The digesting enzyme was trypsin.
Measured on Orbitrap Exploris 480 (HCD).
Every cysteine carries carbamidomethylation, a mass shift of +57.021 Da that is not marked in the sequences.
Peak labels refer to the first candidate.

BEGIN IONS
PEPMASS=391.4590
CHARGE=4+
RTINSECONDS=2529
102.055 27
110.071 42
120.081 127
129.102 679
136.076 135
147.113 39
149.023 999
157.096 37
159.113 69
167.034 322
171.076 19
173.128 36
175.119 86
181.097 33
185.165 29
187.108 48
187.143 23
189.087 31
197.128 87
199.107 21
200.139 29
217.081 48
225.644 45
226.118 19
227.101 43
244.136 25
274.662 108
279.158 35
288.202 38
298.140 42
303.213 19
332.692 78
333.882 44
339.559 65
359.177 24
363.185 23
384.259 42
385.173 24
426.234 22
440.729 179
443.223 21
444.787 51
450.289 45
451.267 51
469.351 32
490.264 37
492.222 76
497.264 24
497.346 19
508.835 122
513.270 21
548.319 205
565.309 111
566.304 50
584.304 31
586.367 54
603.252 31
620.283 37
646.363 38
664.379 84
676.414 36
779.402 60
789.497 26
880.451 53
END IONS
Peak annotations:
y1 +R	175.119
y2 +K	303.213
y3^2 +F	225.644
y4 +D	565.309
y5 +V	664.379
y5^2	332.692
y6 +D	779.402
y7 +T	880.451
y7^2	440.729
y8^2 +V	490.264
b2 +AK	200.139
b4 +PE	426.234
b6 +AS	584.304
y5-H2O	646.363
int. PEA	298.140
int. PEAS	385.173
imm(E)	102.055
imm(F)	120.081
Plausible peptides:
  AKPEASVTDVDFKR, very high
Chemical formula: C68H111N19O23 | Calculated monoisotopic mass: 1561.8100 Da | Precursor mass error: -2.0 ppm | Bonds covered: 10 of 13 | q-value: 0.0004 | Neutral mass: 1561.807 Da | Order not fixed by the main ion series: A1-K2, P3-E4, A5-S6